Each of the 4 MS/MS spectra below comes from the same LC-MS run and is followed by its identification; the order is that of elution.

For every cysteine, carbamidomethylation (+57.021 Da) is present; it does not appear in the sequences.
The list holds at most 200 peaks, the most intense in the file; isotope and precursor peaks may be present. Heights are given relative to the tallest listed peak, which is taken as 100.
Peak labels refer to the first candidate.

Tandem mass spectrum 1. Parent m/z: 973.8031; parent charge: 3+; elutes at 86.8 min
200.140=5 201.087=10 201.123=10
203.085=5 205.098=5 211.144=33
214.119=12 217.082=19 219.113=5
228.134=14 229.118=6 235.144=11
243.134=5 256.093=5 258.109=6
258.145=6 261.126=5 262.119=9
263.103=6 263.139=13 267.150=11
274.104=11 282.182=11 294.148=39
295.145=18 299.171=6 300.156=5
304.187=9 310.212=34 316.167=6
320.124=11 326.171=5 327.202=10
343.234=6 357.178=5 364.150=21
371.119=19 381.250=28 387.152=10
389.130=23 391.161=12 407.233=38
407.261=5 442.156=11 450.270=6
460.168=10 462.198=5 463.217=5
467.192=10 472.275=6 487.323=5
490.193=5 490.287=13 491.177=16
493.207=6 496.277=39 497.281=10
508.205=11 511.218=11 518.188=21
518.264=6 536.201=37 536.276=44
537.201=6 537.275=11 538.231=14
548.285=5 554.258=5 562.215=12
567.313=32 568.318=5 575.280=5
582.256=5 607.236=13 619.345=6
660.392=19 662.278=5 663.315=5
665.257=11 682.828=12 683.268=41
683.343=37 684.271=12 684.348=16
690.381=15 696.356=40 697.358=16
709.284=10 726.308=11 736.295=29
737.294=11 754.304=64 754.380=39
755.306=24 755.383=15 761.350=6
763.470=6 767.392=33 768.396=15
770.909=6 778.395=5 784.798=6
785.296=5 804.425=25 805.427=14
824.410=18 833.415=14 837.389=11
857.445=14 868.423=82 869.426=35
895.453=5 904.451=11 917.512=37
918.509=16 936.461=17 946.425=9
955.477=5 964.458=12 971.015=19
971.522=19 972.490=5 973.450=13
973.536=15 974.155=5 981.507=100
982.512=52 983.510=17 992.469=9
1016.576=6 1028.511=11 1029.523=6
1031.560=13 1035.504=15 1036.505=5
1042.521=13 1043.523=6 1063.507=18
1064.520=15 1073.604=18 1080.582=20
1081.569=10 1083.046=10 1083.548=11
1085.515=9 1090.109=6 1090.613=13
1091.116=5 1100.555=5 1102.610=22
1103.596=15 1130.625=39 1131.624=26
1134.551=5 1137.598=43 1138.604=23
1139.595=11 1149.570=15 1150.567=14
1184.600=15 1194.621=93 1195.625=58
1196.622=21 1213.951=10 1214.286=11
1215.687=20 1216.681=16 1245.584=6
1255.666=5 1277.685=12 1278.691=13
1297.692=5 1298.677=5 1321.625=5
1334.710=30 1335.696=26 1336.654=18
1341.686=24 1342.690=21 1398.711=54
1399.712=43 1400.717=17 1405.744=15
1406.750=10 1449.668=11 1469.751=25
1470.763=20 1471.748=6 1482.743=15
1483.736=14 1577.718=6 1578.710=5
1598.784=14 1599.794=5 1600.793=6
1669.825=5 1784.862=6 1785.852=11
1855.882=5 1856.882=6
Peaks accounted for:
200.14	internal-LN-CO
201.09	internal-AE
205.10	internal-GF
211.14	internal-PI
214.12	internal-GGV
217.08	internal-DT
219.11	internal-FA
228.13	internal-LN
243.13	internal-EL
256.09	b3-H2O
258.11	internal-ADA
261.13	internal-LM[+15.9949]
262.12	internal-GFG
263.10	internal-DF
267.15	internal-FF-CO
274.10	b3
282.18	internal-API
294.15	y2
295.15	internal-FF
299.17	internal-LNA
310.21	internal-PIV
316.17	internal-FAP
327.20	internal-VLN
343.23	y3-CH4SO
357.18	internal-VADA
364.15	internal-TDF
371.12	b4-H2O
381.25	internal-APIV
387.15	internal-ADAE
389.13	b4
407.23	y3
462.20	internal-NAFE
472.28	y4-CH4SO
496.28	internal-PIVAD
497.28	internal-PIVAD iso1
508.21	a5
511.22	internal-TDFF
518.19	b5-H2O
518.26	y4-H2O
536.20	b5
536.28	y4
537.20	b5 iso1
537.28	y4 iso1
567.31	internal-PIVADA
568.32	internal-PIVADA iso1
619.35	y5-CH4SO
665.26	b6-H2O
683.27	b6
683.34	y5
684.27	b6 iso1
684.35	y5 iso1
690.38	y6-CH4SO
726.31	a7
736.30	b7-H2O
737.29	b7-H2O iso1
754.30	b7
754.38	y6
755.31	b7 iso1
755.38	y6 iso1
804.43	y7-CH4SO
805.43	y7-CH4SO iso1
868.42	y7
869.43	y7 iso1
917.51	y8-CH4SO
918.51	y8-CH4SO iso1
946.43	b9-H2O
981.51	y8
982.51	y8 iso1
983.51	y8 iso2
1016.58	y9-CH4SO
1063.51	b10
1064.52	b10 iso1
1073.60	y10-CH4SO
1080.58	y9
1083.05	y21 2+
1083.55	y21 2+ iso1
1130.63	y11-CH4SO
1131.62	y11-CH4SO iso1
1134.55	b11
1137.60	y10
1138.60	y10 iso1
1194.62	y11
1195.63	y11 iso1
1196.62	y11 iso2
1277.69	y12-CH4SO
1278.69	y12-CH4SO iso1
1334.71	y13-CH4SO
1341.69	y12
1342.69	y12 iso1
1398.71	y13
1399.71	y13 iso1
1400.72	y13 iso2
1405.74	y14-CH4SO
1406.75	y14-CH4SO iso1
1469.75	y14
1470.76	y14 iso1
1577.72	b16
1578.71	b16 iso1
1598.78	y15
1599.79	y15 iso1
1600.79	y15 iso2
1669.83	y16
1784.86	y17
1785.85	y17 iso1
1855.88	y18
1856.88	y18 iso1
Interpretation: GDTDFFAPIVADAEAGFGGVLNAFELM[+15.9949]K picked at isotope +1 (prob. 0.99)
Mods: oxidation on M27 | Source protein: Isocitrate lyase (iclB, Q0K9J7) | Protein positions: 138-165

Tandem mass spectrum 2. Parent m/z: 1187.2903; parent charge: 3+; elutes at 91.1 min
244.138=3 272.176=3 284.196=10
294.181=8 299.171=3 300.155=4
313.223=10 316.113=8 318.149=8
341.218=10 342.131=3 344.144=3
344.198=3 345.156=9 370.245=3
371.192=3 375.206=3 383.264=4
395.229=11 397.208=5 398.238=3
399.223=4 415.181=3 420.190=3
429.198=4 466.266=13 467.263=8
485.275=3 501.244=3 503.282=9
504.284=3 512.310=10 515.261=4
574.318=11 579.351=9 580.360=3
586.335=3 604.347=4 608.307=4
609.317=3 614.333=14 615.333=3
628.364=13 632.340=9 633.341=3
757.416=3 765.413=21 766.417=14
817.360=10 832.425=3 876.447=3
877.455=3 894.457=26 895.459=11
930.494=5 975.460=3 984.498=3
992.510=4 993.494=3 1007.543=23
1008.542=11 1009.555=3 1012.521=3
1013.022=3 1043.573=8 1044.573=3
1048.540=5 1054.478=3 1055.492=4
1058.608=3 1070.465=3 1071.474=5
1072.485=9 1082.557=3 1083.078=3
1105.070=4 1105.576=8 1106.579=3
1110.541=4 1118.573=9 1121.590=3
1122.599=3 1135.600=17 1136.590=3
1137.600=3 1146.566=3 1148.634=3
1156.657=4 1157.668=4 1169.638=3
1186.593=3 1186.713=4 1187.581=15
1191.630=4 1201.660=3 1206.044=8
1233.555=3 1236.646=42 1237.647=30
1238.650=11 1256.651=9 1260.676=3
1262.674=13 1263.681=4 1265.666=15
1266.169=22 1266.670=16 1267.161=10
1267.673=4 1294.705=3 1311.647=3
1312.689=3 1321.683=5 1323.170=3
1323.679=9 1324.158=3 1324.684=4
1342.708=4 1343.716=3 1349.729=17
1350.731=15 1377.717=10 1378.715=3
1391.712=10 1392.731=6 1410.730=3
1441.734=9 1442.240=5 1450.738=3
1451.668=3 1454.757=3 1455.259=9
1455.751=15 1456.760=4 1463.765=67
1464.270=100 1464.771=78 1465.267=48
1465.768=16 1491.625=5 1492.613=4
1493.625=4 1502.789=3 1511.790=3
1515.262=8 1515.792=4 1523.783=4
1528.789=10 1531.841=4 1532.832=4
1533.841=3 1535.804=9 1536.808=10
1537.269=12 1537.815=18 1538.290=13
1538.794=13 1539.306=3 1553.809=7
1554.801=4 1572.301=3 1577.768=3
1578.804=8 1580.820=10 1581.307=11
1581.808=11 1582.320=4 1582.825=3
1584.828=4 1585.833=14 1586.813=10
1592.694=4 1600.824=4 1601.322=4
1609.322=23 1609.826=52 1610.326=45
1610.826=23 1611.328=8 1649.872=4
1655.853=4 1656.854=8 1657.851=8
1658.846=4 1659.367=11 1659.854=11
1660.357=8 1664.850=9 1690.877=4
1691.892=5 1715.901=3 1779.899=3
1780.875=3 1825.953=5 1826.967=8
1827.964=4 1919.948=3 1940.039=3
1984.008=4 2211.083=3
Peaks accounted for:
294.18	y2
300.16	internal-ALN[+0.9840]
313.22	a4
316.11	internal-EGE
341.22	b4
370.25	a5
371.19	internal-QIE
395.23	y3
397.21	internal-PALN[+0.9840]
398.24	b5
429.20	internal-IEGE
466.27	y4
467.26	b6-H2O
485.28	b6
579.35	y5
580.36	y5 iso1
604.35	a7
614.33	b7-H2O
615.33	b7-H2O iso1
632.34	b7
633.34	b7 iso1
765.41	y7
766.42	y7 iso1
876.45	y8-H2O
877.46	y8-H2O iso1
894.46	y8
895.46	y8 iso1
1007.54	y9
1008.54	y9 iso1
1082.56	b12-NH3
1105.07	b21 2+
1105.58	b21 2+ iso1
1118.57	y10-NH3
1135.60	y10
1236.65	y11
1237.65	y11 iso1
1238.65	y11 iso2
1256.65	y22-H2O 2+
1265.67	y22 2+
1266.17	y22 2+ iso1
1266.67	y22 2+ iso2
1267.16	y22 2+ iso3
1323.17	y23 2+
1323.68	y23 2+ iso1
1349.73	y12
1350.73	y12 iso1
1454.76	y26-H2O 2+
1455.26	y26-NH3 2+
1455.75	y26-NH3 2+ iso1
1463.77	y26 2+
1464.27	y26 2+ iso1
1464.77	y26 2+ iso2
1465.27	y26 2+ iso3
1528.79	y27-NH3 2+
1535.80	y13
1536.81	y13 iso1
1537.82	y13 iso2
1538.29	b29-NH3 2+
1538.79	b29-NH3 2+ iso1
1539.31	b29-NH3 2+ iso2
1572.30	y28-NH3 2+
1580.82	y28 2+
1600.82	y29-NH3 2+
1601.32	y29-NH3 2+ iso1
1609.32	y29 2+
1609.83	y29 2+ iso1
1610.33	y29 2+ iso2
1610.83	y29 2+ iso3
1664.85	y14
Interpretation: AGIVGSFPALN[+0.9840]ARPAELLDEWLTQIEGELATFK picked at isotope +2 (prob. 0.90)
Mods: deamidation on N11 | Source protein: Nitronate monooxygenase (nppD, Q0KEX7) | Protein positions: 38-70

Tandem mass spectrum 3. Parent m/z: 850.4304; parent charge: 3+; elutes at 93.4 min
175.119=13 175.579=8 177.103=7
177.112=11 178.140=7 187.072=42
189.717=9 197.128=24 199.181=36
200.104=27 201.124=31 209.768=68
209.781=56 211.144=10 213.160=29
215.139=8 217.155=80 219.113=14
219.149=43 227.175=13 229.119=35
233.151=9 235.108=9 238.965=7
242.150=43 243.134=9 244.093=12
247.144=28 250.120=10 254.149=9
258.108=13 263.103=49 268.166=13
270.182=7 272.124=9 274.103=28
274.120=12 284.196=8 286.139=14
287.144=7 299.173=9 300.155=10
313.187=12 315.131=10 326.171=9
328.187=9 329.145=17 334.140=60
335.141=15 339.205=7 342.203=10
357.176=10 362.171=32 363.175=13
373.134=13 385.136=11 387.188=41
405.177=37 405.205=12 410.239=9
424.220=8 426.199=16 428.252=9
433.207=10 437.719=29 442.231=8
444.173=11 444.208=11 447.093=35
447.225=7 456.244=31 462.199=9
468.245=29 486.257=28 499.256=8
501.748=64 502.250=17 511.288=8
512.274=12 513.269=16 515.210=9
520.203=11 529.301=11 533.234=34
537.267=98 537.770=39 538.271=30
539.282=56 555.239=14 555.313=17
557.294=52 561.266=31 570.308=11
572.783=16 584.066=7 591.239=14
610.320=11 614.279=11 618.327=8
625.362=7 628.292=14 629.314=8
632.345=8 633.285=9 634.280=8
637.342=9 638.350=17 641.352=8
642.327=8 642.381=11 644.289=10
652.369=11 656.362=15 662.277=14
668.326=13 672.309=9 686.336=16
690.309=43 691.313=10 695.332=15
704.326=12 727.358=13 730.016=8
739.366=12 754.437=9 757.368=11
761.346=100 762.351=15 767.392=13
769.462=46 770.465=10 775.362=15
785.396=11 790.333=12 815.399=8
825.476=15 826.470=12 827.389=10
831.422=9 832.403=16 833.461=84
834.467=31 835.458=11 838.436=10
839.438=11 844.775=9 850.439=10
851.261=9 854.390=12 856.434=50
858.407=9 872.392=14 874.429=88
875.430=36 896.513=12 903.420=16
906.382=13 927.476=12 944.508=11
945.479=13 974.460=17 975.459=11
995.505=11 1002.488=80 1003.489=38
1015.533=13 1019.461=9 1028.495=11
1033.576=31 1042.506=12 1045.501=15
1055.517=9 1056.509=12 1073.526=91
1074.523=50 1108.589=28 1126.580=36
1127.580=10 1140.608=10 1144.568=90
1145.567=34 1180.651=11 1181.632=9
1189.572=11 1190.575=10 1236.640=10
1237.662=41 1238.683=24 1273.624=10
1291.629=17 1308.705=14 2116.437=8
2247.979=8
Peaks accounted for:
217.16	y2
219.15	a2
244.09	internal-DAG
247.14	b2
258.11	internal-AGE
270.18	y3-H2O
274.10	internal-TGD
284.20	internal-LVA
286.14	internal-GDL
287.14	internal-GDL iso1
300.16	internal-GEL
313.19	internal-ALQ
315.13	internal-DAQ
328.19	internal-DLV
329.15	internal-AQE
334.14	internal-FDA
335.14	internal-FDA iso1
362.17	b3
363.18	b3 iso1
373.13	internal-DAGE
387.19	internal-LTGD
405.18	internal-AAFD
433.21	b4
442.23	internal-QEAL
444.17	internal-DAQE
462.20	internal-FDAQ
561.27	b5
690.31	b6
691.31	b6 iso1
761.35	b7
762.35	b7 iso1
874.43	b8
875.43	b8 iso1
1002.49	b9
1003.49	b9 iso1
1055.52	b10-H2O
1073.53	b10
1074.52	b10 iso1
1144.57	b11
1145.57	b11 iso1
1273.62	b12-H2O
1291.63	b12
Interpretation: VFDAQEALQAAFDAGELTGDLVAVV (prob. 0.90)
Mods: none | Precursor mass error: -0.1 ppm | Source protein: Phosphogluconate dehydratase (edd1, Q0KCF2) | Protein positions: 454-478

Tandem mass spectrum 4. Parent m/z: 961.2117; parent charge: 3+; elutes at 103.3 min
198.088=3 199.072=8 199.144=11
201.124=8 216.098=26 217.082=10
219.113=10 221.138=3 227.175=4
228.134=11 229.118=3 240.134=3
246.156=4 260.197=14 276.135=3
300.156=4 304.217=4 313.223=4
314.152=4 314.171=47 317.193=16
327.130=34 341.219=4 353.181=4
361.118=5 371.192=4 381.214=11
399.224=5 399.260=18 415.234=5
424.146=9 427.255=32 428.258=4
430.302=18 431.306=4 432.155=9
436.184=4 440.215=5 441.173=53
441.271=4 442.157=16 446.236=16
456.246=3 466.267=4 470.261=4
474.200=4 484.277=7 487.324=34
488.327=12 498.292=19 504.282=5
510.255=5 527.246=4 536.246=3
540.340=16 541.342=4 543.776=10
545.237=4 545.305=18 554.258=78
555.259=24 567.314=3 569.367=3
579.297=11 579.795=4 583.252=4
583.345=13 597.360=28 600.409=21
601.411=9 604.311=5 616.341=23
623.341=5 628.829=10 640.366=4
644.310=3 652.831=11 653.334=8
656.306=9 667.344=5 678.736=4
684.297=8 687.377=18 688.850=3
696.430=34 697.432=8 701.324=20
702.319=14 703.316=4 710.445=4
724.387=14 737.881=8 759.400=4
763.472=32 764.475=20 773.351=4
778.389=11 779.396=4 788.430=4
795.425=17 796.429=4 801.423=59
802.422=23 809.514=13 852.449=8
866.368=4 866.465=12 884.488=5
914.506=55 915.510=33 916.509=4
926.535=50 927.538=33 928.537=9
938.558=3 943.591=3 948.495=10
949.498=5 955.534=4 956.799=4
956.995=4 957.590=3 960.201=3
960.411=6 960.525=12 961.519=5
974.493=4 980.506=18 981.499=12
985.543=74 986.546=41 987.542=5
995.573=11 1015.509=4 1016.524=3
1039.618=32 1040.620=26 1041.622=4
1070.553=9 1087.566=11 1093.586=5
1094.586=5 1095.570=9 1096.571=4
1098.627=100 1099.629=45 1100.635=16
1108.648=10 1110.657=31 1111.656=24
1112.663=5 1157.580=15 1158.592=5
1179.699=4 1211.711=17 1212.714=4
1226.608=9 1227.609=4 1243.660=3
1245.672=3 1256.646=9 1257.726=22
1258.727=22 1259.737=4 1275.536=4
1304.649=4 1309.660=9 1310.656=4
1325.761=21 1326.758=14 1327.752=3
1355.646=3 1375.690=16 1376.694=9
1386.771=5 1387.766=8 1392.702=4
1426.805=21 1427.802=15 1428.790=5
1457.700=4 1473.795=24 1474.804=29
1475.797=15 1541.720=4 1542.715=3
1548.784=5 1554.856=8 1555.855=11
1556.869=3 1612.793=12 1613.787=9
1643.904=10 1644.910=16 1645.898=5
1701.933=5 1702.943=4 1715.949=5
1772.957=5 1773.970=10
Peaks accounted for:
199.14	b2
246.16	y2
300.16	internal-IEG
314.17	b3
317.19	y3
341.22	internal-NIL
371.19	internal-EGIA
399.22	internal-DIIG
399.26	a4
427.26	b4
428.26	b4 iso1
441.27	internal-VDII
446.24	y4
540.34	b5
541.34	b5 iso1
545.31	y5
569.37	a6
597.36	b6
616.34	y6
687.38	y7
696.43	b7
697.43	b7 iso1
801.42	y8
802.42	y8 iso1
809.51	b8
914.51	y9
915.51	y9 iso1
916.51	y9 iso2
938.56	b9
985.54	y10
986.55	y10 iso1
987.54	y10 iso2
995.57	b10
1098.63	y11
1099.63	y11 iso1
1100.64	y11 iso2
1179.70	b12
1211.71	y12
1212.71	y12 iso1
1325.76	y13
1326.76	y13 iso1
1327.75	y13 iso2
1426.81	y14
1427.80	y14 iso1
1554.86	y15
1555.86	y15 iso1
1556.87	y15 iso2
1701.93	y16
1702.94	y16 iso1
1772.96	y17
1773.97	y17 iso1
Interpretation: VVDIIGVIEGIAFQTNILALNAAVEAAR picked at isotope +1 (prob. 0.99)
Mods: none | Source protein: Methyl-accepting chemotaxis protein (H16_B2505, Q0JY87) | Protein positions: 359-386

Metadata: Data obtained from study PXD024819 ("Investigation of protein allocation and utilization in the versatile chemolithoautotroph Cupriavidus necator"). Sample organism: Cupriavidus necator H16. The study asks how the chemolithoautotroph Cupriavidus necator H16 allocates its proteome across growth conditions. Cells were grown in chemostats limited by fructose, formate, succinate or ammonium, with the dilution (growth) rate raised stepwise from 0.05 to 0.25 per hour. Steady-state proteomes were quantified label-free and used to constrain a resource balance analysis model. Sample conditions: strain: H16 (DSM 428); genome: GCA_000009285.2; material: whole cells; setting: chemostat steady state; medium: minimal medium, ammonium limitation (fructose carbon source); dilution rate: 0.20 per hour. The protease used was trypsin. Fragmentation was carried out by HCD, with Q Exactive HF as the instrument.